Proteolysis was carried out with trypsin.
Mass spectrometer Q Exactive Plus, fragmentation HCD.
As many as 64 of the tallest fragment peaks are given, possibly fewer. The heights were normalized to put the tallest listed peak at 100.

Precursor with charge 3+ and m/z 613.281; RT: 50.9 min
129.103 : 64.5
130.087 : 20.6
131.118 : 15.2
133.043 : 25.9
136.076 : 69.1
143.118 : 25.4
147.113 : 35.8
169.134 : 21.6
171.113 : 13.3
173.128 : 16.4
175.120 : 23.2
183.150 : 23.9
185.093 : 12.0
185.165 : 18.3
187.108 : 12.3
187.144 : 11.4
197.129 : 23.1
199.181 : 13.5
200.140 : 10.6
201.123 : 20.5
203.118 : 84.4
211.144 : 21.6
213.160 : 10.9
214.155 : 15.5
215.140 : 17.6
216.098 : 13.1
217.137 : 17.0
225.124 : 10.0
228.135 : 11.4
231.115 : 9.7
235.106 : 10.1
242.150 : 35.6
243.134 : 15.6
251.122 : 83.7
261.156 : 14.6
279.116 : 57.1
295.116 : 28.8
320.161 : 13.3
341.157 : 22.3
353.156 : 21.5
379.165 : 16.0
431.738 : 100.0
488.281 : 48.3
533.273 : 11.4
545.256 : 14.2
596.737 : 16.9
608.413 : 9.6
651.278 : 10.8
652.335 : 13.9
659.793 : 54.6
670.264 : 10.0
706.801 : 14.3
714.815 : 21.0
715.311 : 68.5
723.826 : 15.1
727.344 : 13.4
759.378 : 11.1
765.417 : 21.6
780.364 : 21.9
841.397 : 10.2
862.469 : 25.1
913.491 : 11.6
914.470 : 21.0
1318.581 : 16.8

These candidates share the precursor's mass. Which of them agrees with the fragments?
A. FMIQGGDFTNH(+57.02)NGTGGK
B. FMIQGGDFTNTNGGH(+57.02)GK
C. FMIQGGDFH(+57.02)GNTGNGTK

It is A, FMIQGGDFTNH(+57.02)NGTGGK. Compare the matched b and y ions: 11 for A, 9 for B and 7 for C.

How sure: probable
Interpreted peaks: {"129.10": "y1-H2O", "130.09": "y1-NH3", "147.11": "y1", "187.11": "y2-NH3", "216.10": "internal GTG", "251.12": "a2", "261.16": "y3", "279.12": "b2", "533.27": "y6", "545.26": "y10++", "651.28": "y13-NH3++", "659.79": "y13++", "714.82": "y14-H2O++", "715.31": "y14-NH3++", "723.83": "y14++", "727.34": "y7", "780.36": "y15++", "841.40": "y8", "1318.58": "y13"}